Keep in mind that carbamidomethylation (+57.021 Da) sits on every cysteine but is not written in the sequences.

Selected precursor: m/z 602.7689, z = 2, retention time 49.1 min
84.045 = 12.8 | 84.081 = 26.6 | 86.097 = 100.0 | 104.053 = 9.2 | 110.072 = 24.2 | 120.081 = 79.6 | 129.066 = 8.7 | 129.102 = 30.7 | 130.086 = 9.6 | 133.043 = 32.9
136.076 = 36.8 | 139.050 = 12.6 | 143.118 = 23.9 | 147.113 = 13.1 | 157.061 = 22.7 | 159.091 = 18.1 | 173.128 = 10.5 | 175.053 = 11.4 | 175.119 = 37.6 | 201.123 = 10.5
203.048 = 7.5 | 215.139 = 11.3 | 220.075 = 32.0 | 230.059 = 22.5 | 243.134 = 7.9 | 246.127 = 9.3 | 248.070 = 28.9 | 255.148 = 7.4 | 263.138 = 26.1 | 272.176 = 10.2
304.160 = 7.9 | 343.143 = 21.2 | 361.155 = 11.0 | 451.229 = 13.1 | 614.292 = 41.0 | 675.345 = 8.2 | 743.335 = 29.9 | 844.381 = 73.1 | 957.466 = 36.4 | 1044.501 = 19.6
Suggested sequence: CSLTEYFER (0.99)
Modified residues: only the fixed ones
Elemental formula: C52H77N13O18S
Theoretical neutral mass: 1203.5230 Da
Precursor error: +0.2 ppm
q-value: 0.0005
Precursor neutral mass: 1203.523 Da
Peak assignments:
ion	m/z
imm E-H2O	84.045
imm L/I	86.097
imm F	120.081
a1+	133.043
imm Y	136.076
int. SL-CO	173.128
y1+	175.119
int. SL	201.123
int. LT	215.139
a2+	220.075
b2-H2O+	230.059
b2+	248.070
y2+	304.160
b3-H2O+	343.143
b3+	361.155
y3+	451.229
y4+	614.292
y5+	743.335
y6+	844.381
y7+	957.466
y8+	1044.501

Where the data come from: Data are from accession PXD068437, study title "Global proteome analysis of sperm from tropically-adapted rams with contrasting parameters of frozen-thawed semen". Source species: Ovis aries. For digestion, trypsin was used. Recorded on Q Exactive Plus.